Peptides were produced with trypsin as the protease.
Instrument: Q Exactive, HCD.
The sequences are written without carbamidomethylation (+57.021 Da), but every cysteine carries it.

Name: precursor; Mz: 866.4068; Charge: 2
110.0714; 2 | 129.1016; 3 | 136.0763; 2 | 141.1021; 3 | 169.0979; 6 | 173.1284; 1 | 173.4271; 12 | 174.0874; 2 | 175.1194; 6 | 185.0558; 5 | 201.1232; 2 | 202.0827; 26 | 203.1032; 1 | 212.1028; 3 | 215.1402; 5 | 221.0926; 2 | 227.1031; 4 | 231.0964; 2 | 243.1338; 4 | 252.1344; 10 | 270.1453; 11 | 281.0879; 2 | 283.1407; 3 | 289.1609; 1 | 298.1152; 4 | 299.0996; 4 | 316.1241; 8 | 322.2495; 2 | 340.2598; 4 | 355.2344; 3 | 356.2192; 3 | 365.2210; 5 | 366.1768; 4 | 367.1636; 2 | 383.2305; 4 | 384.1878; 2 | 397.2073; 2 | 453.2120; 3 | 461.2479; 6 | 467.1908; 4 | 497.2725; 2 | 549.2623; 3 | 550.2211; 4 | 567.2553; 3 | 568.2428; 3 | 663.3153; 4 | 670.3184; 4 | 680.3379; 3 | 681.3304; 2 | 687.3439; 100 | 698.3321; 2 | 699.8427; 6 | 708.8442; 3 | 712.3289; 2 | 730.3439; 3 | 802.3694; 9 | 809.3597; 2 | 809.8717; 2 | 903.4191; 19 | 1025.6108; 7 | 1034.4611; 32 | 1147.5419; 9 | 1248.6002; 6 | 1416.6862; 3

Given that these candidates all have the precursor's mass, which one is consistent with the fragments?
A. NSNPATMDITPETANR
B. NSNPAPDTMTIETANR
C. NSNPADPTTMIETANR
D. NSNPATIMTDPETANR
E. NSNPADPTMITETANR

NSNPATIMTDPETANR (D). Matched fragment ions of the b and y series: 10 for A, 8 for B, 8 for C, 13 for D and 8 for E.

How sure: 99%
Ion assignments: 175.1194 y1; 289.1609 y2; 461.2479 y4; 687.3439 y6; 802.3694 y7; 903.4191 y8; 1034.4611 y9; 1147.5419 y10; 1248.6002 y11; 1416.6862 y13; 708.8442 y13^2; 202.0827 b2; 316.1241 b3; 670.3184 y6-NH3; 699.8427 y13-H2O^2; 185.0558 b2-NH3; 298.1152 b3-H2O; 299.0996 b3-NH3; 467.1908 b5-NH3; 567.2553 b6-H2O; 568.2428 b6-NH3; 680.3379 b7-H2O; 174.0874 a2; 141.1021 int(PA-CO); 169.0979 int(PA); 203.1032 int(ET-CO); 212.1028 int(NP); 215.1402 int(TI); 227.1031 int(PE); 231.0964 int(ET); 252.1344 int(PAT-H2O); 270.1453 int(PAT); 283.1407 int(NPA); 383.2305 int(PATI); 384.1878 int(NPAT)